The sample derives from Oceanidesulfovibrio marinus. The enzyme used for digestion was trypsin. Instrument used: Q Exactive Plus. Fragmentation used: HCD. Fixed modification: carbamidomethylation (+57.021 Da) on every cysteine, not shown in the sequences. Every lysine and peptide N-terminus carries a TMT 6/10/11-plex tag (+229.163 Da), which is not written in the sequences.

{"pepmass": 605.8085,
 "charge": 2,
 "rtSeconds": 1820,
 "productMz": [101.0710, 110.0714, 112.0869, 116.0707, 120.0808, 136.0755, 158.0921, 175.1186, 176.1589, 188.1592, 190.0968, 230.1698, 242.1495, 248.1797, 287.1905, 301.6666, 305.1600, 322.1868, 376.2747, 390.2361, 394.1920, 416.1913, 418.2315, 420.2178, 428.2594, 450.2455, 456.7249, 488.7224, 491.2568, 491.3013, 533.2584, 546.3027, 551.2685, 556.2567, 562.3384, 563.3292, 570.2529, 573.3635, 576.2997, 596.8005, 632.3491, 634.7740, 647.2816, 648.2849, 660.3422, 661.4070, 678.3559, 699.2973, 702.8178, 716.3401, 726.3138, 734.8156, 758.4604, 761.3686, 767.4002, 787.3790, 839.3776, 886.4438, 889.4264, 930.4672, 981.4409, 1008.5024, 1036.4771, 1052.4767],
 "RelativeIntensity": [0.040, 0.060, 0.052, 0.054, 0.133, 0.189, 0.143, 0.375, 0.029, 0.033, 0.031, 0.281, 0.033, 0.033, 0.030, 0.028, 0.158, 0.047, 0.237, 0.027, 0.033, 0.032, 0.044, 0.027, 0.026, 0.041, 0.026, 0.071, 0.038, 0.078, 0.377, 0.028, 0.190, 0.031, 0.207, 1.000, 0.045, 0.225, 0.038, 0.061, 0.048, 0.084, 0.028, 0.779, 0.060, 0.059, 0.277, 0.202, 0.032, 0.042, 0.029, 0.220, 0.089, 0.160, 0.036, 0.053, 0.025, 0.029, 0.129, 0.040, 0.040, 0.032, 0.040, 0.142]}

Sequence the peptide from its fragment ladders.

Converting the precursor at m/z 605.8085 (2+) to neutral mass gives 1209.602 Da.

y ions read from the C-terminal end; the starting point is water plus a proton (19.018):
y1 175.1186: +156.1008 = R
y2 322.1868: +147.0682 = F
y3 450.2455: +128.0587 = Q
y4 563.3292: +113.0837 = L/I
y5 678.3559: +115.0267 = a gap consistent with D
Last y ion to whole peptide (MH+): 532.25 = a gap (residues unknown)

b series, N-terminal residue first, counted from a proton (1.007):
b1 287.1905: +286.1832 = G with the terminal +229.16
b2 418.2315: +131.0410 = M
b3 533.2584: +115.0269 = D
b4 648.2849: +115.0265 = a gap consistent with D
b5 761.3686: +113.0837 = L/I
b6 889.4264: +128.0578 = Q
Interval from the last b ion to the full peptide (MH+ less H2O): 303.17 = a gap that could be F + R

Reading, N- to C-terminus: GMD[115.0265]LQFR (unresolved stretches are given as masses). Any L could be I.

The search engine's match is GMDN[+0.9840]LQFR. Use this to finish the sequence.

115.0265 Da is N[+0.9840], whose residues add up to 115.027.
Calculated mass 1209.601 Da; observed 1209.602 Da.

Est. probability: 99%
Annotated peaks:
101.0710: imm(Q)
112.0869: imm(R-NH3)
120.0808: imm(F)
158.0921: y1-NH3
175.1186: y1
230.1698: cleaved tag
242.1495: internal-LQ
287.1905: b1
305.1600: y2-NH3
322.1868: y2
390.2361: a2
418.2315: b2
450.2455: y3
533.2584: b3
546.3027: y4-NH3
563.3292: y4
596.8005: precursor-H2O²⁺
648.2849: b4
678.3559: y5
761.3686: b5
889.4264: b6